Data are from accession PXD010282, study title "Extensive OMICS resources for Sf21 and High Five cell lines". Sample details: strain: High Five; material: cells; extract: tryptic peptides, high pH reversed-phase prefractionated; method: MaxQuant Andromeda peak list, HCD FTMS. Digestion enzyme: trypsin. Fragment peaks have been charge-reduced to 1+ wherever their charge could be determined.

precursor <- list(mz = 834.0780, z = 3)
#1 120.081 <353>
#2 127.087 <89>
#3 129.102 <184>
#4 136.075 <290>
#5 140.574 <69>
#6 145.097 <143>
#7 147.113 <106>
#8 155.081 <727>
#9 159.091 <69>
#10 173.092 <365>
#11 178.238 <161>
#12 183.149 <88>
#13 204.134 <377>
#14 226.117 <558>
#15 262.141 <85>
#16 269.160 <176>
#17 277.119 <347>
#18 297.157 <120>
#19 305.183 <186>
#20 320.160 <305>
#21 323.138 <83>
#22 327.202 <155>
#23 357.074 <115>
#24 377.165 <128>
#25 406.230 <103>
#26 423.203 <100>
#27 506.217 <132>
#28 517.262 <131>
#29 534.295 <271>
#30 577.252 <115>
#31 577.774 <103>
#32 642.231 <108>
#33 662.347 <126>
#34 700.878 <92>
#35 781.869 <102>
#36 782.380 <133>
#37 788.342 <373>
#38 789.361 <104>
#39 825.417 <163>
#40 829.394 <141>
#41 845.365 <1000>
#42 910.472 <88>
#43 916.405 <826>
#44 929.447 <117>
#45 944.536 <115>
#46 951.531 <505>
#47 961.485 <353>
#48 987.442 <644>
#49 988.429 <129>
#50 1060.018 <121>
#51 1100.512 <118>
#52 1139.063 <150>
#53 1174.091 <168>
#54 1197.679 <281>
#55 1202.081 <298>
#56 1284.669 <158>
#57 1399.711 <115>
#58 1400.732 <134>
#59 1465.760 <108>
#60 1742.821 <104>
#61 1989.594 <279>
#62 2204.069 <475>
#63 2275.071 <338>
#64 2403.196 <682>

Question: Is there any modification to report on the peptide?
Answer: No, nothing to report.

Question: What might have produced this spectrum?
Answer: PGAASEDELRQFFNLYQQTTGK [0.99]

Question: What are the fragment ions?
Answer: immonium F = 120.081 | a2 = 127.087 | y1-18 = 129.102 | immonium Y = 136.075 | y1 = 147.113 | b2 = 155.081 | y2 = 204.134 | b3 = 226.117 | a4 = 269.160 | b4 = 297.157 | y3 = 305.183 | y4 = 406.230 | internal-QFF = 423.203 | y5-17 = 517.262 | y5 = 534.295 | b11^2+ = 577.774 | y6 = 662.347 | b14^2+ = 781.869 | y7 = 825.417 | b15-18^2+ = 829.394 | y21^2+ = 1202.081 | y18 = 2204.069 | y19 = 2275.071 | y21 = 2403.196
Probable second peptide in the scan: TAFEPTKWPILDIAAGPNAEDDK [z=3] - b2 = 173.092 | y2 = 262.141 | b3 = 320.160 | y3 = 377.165 | y7 = 788.342 | y8 = 845.365 | y9 = 916.405 | b8 = 961.485 | y10 = 987.442